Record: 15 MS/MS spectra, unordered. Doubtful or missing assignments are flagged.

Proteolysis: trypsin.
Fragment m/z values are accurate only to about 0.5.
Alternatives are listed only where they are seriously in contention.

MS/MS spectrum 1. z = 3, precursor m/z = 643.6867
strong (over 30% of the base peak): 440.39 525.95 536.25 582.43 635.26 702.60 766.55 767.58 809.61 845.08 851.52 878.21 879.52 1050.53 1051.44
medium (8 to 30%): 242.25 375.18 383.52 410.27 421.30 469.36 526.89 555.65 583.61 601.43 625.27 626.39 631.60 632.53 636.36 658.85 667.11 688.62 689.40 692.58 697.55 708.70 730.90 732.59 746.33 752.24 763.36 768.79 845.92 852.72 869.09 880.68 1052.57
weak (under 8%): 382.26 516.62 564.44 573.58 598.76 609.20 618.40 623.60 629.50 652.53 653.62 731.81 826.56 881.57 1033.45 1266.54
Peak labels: 382.26 = y6^2; 421.30 = y3; 440.39 = b8^2; 469.36 = b4; 525.95 = b10^2; 536.25 = y4; 618.40 = y5-17; 629.50 = y11-18^2; 635.26 = y5; 746.33 = y6-17; 763.36 = y6; 766.55 = b7; 767.58 = b7+i; 879.52 = b8; 880.68 = b8+i; 1050.53 = b10; 1051.44 = b10+i
Peptide candidates: {"NLKLPSLLNGDQVDFVR at M+1": "90%"}
Elemental formula: C86H142N24O26
Bonds covered: 8 of 16
Residues the ladder does not order: N1-L4, P5-L7, N9-G10, F15-R17

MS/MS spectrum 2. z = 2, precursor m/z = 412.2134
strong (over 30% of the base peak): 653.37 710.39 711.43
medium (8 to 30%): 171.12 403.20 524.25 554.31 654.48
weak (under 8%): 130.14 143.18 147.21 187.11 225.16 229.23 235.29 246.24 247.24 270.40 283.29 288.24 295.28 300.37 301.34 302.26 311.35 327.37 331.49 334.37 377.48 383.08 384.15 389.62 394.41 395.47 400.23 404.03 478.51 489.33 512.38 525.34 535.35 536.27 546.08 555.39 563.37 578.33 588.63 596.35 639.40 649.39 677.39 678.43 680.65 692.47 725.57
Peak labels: 143.18 = a2; 147.21 = y1; 171.12 = b2; 327.37 = y5^2; 403.20 = p-18^2; 524.25 = y4; 525.34 = y4+i; 578.33 = b5; 653.37 = y5; 654.48 = y5+i; 677.39 = b6; 678.43 = b6+i; 710.39 = y6; 711.43 = y6+i
Peptide candidates: {"IGEDYVK": "60%", "something unlisted": "40%"}

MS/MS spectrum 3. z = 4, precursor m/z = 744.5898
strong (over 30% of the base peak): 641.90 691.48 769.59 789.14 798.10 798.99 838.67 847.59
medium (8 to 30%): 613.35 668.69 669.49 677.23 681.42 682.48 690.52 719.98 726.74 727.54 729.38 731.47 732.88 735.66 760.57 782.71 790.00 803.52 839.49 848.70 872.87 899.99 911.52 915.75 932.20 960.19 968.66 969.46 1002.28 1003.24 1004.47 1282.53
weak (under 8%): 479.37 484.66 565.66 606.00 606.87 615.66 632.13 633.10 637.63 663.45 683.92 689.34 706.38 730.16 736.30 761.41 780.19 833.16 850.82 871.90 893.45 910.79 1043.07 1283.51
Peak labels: 641.90 = y12^2 or b13^2; 690.52 = y13^2; 691.48 = b14^2; 706.38 = a7; 719.98 = b15^2; 736.30 = y7-17; 760.57 = y15-18^2; 769.59 = y15^2; 798.10 = y16^2; 838.67 = b18-18^2 or y17-18^2; 847.59 = y17^2 or b18^2; 1282.53 = y12 or b13
Peptide candidates: {"M(+15.99)TTVDGLFGAGDTVGGTPHAFSSGSFTEGR": "60%", "something unlisted": "40%"}

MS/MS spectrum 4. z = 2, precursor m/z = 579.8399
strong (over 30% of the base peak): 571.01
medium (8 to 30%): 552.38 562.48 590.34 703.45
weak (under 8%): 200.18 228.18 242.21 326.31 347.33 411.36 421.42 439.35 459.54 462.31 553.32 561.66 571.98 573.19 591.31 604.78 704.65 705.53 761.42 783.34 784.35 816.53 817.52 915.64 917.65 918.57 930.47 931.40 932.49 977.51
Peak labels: no ion series assigned
Peptide candidates: no reliable match

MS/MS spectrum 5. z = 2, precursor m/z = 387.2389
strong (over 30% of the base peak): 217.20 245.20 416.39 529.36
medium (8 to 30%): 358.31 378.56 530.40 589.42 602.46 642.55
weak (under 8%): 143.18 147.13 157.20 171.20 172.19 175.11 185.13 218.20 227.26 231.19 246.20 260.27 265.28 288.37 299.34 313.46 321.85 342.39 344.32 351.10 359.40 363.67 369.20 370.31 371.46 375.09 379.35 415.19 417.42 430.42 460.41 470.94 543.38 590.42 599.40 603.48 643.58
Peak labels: 175.11 = y1; 217.20 = a2; 245.20 = b2; 265.28 = y5^2; 358.31 = b3; 378.56 = p-18^2; 415.19 = b4; 416.39 = y4; 417.42 = y4+i; 529.36 = y5; 530.40 = y5+i; 642.55 = y6; 643.58 = y6+i
Peptide candidates: {"MLIGLAR": "85%", "something unlisted": "15%"}
Elemental formula: C34H64N10O8S
Precursor mass error: +0.4 ppm
Bonds covered: 5 of 6
Residues the ladder does not order: L5-A6

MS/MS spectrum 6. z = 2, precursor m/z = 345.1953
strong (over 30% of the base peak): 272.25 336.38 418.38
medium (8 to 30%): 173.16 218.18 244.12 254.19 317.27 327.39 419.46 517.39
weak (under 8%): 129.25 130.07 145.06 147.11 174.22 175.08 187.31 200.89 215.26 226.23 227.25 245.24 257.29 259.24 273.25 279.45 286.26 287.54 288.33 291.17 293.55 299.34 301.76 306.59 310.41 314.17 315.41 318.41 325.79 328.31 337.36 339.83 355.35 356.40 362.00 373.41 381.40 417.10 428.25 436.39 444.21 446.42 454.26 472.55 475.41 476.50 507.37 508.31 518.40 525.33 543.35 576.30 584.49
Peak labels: 145.06 = a2; 147.11 = y1; 173.16 = b2; 218.18 = y2; 317.27 = y3; 336.38 = p-18^2; 454.26 = b5-18; 517.39 = y5; 518.40 = y5+i; 525.33 = b6-18; 543.35 = b6
Peptide candidates: {"DGLSVAK": "40%", "DGVTVAK": "40%", "something unlisted": "20%"}
More than one peptide fits the precursor and some of the fragments.

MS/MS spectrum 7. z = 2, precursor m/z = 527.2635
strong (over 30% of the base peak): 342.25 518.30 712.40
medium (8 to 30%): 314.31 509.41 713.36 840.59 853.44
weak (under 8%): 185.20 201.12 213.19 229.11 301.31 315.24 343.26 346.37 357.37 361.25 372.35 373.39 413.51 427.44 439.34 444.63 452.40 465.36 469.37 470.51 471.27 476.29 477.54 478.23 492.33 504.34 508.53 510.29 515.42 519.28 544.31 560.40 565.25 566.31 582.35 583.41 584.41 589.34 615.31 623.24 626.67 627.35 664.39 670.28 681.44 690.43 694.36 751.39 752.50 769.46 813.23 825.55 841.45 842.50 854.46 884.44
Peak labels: 185.20 = a2; 213.19 = b2; 314.31 = a3; 342.25 = b3; 469.37 = y4; 518.30 = p-18^2; 584.41 = y5; 712.40 = y6
Peptide candidates: {"DPEKDQPPK": "25%", "VTDEVATYR": "5%", "something unlisted": "70%"}
More than one peptide fits the precursor and some of the fragments.

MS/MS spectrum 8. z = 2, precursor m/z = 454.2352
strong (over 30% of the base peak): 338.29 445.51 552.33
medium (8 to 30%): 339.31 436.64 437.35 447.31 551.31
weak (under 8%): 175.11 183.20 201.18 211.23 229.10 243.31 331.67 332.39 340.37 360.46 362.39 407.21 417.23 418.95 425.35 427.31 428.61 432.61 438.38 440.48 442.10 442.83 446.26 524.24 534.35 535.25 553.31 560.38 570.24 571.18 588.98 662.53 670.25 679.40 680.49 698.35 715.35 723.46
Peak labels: 175.11 = y1; 211.23 = b2-18; 338.29 = y2; 437.35 = y3; 438.38 = y3+i; 445.51 = p-18^2; 551.31 = y4; 552.33 = b5-18; 679.40 = y5; 680.49 = y5+i; 715.35 = b6-18
Peptide candidates: {"EVQNVYR": "85%", "something unlisted": "15%"}
Elemental formula: C39H62N12O13
Precursor mass error: -0.1 ppm
Bonds covered: 5 of 6
Residues the ladder does not order: E1-V2

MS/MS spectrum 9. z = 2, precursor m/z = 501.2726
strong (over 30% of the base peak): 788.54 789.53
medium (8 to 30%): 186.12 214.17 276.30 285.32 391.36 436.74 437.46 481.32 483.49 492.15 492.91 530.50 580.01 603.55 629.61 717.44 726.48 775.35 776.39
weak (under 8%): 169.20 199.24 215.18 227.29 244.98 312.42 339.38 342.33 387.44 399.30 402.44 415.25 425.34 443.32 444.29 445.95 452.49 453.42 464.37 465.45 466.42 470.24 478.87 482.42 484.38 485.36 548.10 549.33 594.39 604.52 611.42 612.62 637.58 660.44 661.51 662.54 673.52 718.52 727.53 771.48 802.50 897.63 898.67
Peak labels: 276.30 = y2; 312.42 = a4; 391.36 = y3; 437.46 = y9^2; 492.15 = p-18^2; 594.39 = b7-17; 611.42 = b7; 726.48 = b8; 727.53 = b8+i
Peptide candidates: {"KPGGVTADTR": "40%", "AGGRGASGRGR": "10%", "something unlisted": "50%"}
More than one peptide fits the precursor and some of the fragments.

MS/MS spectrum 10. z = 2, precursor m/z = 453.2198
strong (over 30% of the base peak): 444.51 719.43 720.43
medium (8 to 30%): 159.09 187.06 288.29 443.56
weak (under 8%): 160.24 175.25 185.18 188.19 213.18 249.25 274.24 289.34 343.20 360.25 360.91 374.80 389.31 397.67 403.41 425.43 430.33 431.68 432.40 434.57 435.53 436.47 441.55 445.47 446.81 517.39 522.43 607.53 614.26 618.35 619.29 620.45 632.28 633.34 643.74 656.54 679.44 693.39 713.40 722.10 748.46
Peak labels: 159.09 = a2; 187.06 = b2; 288.29 = y2; 360.25 = y6^2; 403.41 = y3; 444.51 = p-18^2; 517.39 = y4; 618.35 = b6; 619.29 = b6+i; 632.28 = y5; 633.34 = y5+i; 719.43 = y6; 720.43 = y6+i
Peptide candidates: {"SVSDNDIR": "90%"}
Elemental formula: C35H60N12O16
Precursor mass error: +0.0 ppm
Bonds covered: 5 of 7
Residues the ladder does not order: S1-V2, I7-R8

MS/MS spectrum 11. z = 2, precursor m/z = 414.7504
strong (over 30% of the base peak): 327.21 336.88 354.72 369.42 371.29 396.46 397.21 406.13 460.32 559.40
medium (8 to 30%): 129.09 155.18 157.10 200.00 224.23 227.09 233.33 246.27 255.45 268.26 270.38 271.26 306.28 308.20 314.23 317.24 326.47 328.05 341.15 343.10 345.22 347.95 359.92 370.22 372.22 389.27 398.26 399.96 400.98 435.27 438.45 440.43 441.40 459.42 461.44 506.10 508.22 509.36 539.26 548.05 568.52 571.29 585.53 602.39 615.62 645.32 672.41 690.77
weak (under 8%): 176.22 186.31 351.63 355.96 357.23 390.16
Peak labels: 129.09 = a2; 157.10 = b2; 270.38 = b3; 336.88 = y6^2; 369.42 = b4; 370.22 = b4+i; 389.27 = y3; 390.16 = y3+i; 406.13 = p-18^2; 440.43 = b5; 460.32 = y4; 461.44 = y4+i; 559.40 = y5; 672.41 = y6
Peptide candidates: {"GVIVAVDR": "75%", "something unlisted": "25%"}

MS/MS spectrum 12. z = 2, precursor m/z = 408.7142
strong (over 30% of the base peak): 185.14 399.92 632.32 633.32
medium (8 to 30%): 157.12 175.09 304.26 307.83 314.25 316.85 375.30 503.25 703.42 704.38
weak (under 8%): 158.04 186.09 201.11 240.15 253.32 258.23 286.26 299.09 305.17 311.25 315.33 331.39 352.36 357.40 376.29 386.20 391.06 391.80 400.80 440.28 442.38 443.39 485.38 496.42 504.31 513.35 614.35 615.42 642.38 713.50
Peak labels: 157.12 = a2 or y1-18; 175.09 = y1; 185.14 = b2; 304.26 = y2; 307.83 = y5-18^2; 314.25 = b3; 316.85 = y5^2; 352.36 = y6^2; 375.30 = y3; 376.29 = y3+i; 399.92 = p-18^2; 442.38 = b4; 443.39 = b4+i; 503.25 = y4; 504.31 = y4+i; 513.35 = b5; 632.32 = y5; 633.32 = y5+i; 642.38 = b6; 703.42 = y6; 704.38 = y6+i
Peptide candidates: {"LAEQAER": "90%"}
Elemental formula: C33H57N11O13
Precursor mass error: +0.1 ppm
Bonds covered: 6 of 6
Residues the ladder does not order: none

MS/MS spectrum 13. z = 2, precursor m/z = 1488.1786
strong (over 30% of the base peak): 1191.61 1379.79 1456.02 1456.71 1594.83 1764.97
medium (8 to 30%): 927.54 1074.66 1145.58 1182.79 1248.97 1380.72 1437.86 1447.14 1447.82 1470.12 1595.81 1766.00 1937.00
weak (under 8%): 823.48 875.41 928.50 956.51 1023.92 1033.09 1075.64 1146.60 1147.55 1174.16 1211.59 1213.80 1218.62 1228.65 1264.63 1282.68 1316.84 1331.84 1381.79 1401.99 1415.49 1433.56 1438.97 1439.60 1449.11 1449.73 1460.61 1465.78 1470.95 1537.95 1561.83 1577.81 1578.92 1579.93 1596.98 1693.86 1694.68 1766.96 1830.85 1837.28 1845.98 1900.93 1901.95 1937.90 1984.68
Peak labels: 823.48 = y8-17; 927.54 = y9; 928.50 = y9+i; 1033.09 = y22^2; 1074.66 = y10; 1075.64 = y10+i; 1145.58 = y11; 1146.60 = y11+i; 1182.79 = y25-18^2 or a12; 1191.61 = y25^2; 1248.97 = y26^2; 1264.63 = b13-17; 1282.68 = y12; 1379.79 = y13; 1380.72 = b14; 1381.79 = b14+i; 1437.86 = b15; 1438.97 = b15+i; 1537.95 = y15; 1578.92 = b17-17; 1579.93 = b17-17+i; 1594.83 = y16; 1693.86 = y17; 1694.68 = y17+i; 1764.97 = y18; 1766.00 = y18+i; 1900.93 = b20; 1901.95 = b20+i; 1937.00 = y20; 1937.90 = y20+i
Peptide candidates: {"M(+15.99)MTVNGLFGAGDAVGGTPHAFSSGSFTEGR at M+1": "90%"}
Elemental formula: C127H192N36O43S2
Bonds covered: 13 of 29
Residues the ladder does not order: M1-V4, G6-F8, G9-A10, G11-D12, G16-T17, S22-R30

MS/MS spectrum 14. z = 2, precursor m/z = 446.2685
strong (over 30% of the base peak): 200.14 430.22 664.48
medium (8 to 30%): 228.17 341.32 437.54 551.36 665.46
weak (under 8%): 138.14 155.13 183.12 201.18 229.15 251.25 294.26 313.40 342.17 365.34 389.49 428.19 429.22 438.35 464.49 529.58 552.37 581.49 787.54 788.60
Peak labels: 200.14 = a2; 228.17 = b2; 294.26 = y2; 341.32 = b3; 389.49 = y6^2; 437.54 = p-18^2; 551.36 = y4; 552.37 = y4+i; 664.48 = y5; 665.46 = y5+i
Peptide candidates: {"NLIKEFK": "40%", "IGGISGIFK": "15%", "NLSILGFK": "10%", "something unlisted": "35%"}
More than one peptide fits the precursor and some of the fragments.

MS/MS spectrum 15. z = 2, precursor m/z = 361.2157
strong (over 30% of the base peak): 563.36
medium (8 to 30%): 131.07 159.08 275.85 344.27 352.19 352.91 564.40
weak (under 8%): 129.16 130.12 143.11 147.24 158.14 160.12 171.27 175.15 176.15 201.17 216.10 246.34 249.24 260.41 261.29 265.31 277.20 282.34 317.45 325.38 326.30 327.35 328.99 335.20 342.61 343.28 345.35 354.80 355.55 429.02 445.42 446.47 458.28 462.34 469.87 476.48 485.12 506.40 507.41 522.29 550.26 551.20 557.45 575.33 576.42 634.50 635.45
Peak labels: 130.12 = y1-17; 131.07 = a2; 147.24 = y1; 159.08 = b2; 246.34 = y2; 335.20 = a4; 352.19 = p-18^2; 476.48 = b5; 557.45 = b6-18; 563.36 = y5; 564.40 = y5+i; 575.33 = b6; 576.42 = b6+i; 634.50 = y6
Peptide candidates: {"SAGFIVK": "65%", "something unlisted": "35%"}